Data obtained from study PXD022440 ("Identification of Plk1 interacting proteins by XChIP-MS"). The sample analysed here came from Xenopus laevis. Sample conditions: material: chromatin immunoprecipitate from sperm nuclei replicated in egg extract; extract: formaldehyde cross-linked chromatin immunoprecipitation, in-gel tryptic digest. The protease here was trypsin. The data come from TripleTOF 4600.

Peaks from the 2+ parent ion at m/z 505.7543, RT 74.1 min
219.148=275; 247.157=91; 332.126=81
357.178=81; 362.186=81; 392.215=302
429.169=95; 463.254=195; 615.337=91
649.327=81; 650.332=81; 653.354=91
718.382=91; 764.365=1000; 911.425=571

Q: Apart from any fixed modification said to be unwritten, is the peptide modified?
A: The answer is no.

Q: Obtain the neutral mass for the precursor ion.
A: By the relation M = (m/z − 1.00728) × 2, M is 1009.494 Da.

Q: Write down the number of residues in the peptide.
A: It has 9 residues.

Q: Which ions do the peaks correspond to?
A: 219.15 a2, 392.22 y4, 463.25 y5, 649.33 y6, 764.37 y7, 911.43 y8

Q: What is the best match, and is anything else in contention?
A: VFDWAGTSK (0.99)